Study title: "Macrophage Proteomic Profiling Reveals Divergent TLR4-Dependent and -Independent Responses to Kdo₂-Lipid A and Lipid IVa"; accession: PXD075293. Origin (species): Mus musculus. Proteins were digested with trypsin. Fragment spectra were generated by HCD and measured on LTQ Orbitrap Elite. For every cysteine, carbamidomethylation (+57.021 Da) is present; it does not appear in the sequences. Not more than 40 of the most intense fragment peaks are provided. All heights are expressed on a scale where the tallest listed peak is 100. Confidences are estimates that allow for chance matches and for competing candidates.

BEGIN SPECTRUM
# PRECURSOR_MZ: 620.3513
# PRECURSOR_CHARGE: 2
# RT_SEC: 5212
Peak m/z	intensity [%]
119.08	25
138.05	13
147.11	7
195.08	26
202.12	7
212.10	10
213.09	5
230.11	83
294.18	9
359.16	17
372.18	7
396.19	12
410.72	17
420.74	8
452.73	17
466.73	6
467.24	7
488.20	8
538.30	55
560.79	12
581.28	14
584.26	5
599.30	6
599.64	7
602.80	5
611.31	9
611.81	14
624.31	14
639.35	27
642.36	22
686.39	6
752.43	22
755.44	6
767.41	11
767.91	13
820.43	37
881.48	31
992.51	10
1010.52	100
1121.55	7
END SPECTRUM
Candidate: EELLLPSVSPR, very likely, 90%
Calculated monoisotopic mass: 1238.6871 Da; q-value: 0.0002; Protein match: Arf-GAP with Rho-GAP domain, ANK repeat and PH domain-containing protein 1 (Arap1, Q4LDD4); Protein positions: 175-185; Organism: Mus musculus; Precursor neutral mass: 1238.688 Da; Order taken from the database: E1-L3, P6-R11
Ion assignments:
642.36  y6
755.44  y7 +L
372.18  b3 +EEL
467.24  b4-H2O